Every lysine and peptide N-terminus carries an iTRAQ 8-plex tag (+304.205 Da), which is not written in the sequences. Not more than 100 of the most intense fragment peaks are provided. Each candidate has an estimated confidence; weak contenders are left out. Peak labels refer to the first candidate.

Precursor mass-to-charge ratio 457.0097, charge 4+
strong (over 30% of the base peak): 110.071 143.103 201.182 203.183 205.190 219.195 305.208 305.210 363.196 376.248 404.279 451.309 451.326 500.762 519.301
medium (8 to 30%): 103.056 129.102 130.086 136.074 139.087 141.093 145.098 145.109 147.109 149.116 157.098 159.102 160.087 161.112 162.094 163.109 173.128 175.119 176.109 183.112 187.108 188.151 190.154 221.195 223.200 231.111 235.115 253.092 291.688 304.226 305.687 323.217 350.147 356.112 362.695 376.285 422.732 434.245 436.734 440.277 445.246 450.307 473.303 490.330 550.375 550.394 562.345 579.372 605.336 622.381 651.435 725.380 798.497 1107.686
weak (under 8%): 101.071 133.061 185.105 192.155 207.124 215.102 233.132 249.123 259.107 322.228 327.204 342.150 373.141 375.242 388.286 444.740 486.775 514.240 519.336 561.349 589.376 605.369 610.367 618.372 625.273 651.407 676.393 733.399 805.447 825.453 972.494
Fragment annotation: 101.071 [imm Q], 110.071 [imm H], 305.687 [b3^2+], 350.147 [int. PHD], 363.196 [b4^2+], 376.248 [b1], 436.734 [b5^2+], 451.326 [y1], 473.303 [b2], 500.762 [b6^2+], 562.345 [y2-NH3], 579.372 [y2], 610.367 [b3], 625.273 [int. PHDFQ], 725.380 [b4]
What it could be:
- APHDFQFVQK, probability 99%
Molecular formula: C71[13C]14H129N21[15N]2O21
Theoretical neutral mass: 1824.0144 Da
Bonds covered: 8 of 9
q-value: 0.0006
Protein: dipeptidyl-peptidase IV (DPP9, A0ABI8AR49)
Position in protein: 93-102
Protein's organism: Felis catus
Order not fixed by the main ion series: F7-V8

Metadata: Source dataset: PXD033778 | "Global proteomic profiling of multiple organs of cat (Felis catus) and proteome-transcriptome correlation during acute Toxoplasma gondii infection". This sample is of Felis catus origin. Sample conditions: time: 7 days post-infection. Peptides were generated by digestion with trypsin. The experiment used TripleTOF 5600 as its mass spectrometer.